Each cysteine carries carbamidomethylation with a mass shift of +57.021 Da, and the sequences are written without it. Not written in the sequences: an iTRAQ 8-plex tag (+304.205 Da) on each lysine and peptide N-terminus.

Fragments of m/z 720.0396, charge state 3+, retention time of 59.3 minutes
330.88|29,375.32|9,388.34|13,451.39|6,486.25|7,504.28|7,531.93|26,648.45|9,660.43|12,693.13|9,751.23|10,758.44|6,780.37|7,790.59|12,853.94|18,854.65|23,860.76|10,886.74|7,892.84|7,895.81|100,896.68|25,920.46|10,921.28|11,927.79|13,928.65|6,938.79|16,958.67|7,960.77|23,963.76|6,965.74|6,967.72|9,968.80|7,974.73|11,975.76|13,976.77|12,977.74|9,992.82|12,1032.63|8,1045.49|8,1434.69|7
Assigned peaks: 375.32 is y3, 504.28 is y4, 660.43 is y5, 330.88 is y5^2+, 388.34 is y6^2+, 975.76 is y8, 531.93 is y9^2+, 780.37 is y14^2+, 853.94 is y15^2+, 854.65 is b5, 967.72 is b6, 892.84 is b13^2+, 992.82 is b15^2+, 486.25 is y4-H2O, 758.44 is y6-NH3, 958.67 is y8-NH3, 968.80 is b6 isotope
Peptide call: M[+15.9949]FLAALESSLDREAER
Probability correct: 99%
Modifications: oxidation on M1; Formula: C85[13C]7H152N25[15N]O31S; Precursor mass error: -3.4 ppm; Matched intensity: 39%; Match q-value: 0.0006; Protein match: Tripartite motif-containing protein 72 (Trim72, A0JPQ4); Location: 181-196; Observed mass: 2157.097 Da

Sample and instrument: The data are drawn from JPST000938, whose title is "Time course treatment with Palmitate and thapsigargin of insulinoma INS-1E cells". In terms of species, the sample is from Rattus rattus. Sample details: material: INS-1E insulinoma cells; strain: INS-1E. Enzyme used for proteolysis: trypsin. The peptide ions were fragmented by CID; the mass spectrometer was LTQ Orbitrap Velos. Expect fragment mass errors of up to 0.5 m/z.